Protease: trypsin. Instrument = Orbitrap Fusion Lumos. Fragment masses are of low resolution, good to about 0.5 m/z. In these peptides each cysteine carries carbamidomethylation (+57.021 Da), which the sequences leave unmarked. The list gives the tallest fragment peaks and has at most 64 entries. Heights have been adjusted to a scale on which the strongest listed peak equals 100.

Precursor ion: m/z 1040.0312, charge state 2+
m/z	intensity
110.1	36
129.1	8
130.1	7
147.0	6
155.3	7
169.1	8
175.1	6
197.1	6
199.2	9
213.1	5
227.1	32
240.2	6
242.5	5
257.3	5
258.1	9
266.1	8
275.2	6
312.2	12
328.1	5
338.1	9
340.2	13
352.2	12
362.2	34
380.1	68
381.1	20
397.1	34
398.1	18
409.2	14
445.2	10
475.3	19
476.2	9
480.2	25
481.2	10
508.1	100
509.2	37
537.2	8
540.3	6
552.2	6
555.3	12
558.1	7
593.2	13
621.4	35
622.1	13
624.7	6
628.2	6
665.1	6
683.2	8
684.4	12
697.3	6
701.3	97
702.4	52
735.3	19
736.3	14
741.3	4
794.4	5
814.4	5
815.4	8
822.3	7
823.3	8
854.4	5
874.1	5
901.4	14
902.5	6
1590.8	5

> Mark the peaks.
147.0: y1 +K
275.2: y2 +Q
362.2: y3 +S
475.3: y4 +L
701.3: y6 +PE
814.4: y7 +L
901.4: y8 +S
380.1: b3 +[Gln->pyro-Glu]-QMH
508.1: b4 +Q
621.4: b5 +I
735.3: b6 +N
822.3: b7 +S
129.1: y1-H2O
258.1: y2-NH3
684.4: y6-NH3
352.2: a3
480.2: a4
593.2: a5
794.4: a7
110.1: Imm-H
381.1: b3 isotope
509.2: b4 isotope
702.4: y6 isotope
902.5: y8 isotope

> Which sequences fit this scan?
[Gln->pyro-Glu]-QMHQINSSGVLSLPELSQK [very strong]

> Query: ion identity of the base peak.
Ion: b4. m/z: 508.1. Corresponds to the first 4 residues (QMHQ), charge 1+.

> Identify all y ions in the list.
y1, y2, y3, y4, y6, y7 and y8.

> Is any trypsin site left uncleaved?
No, none.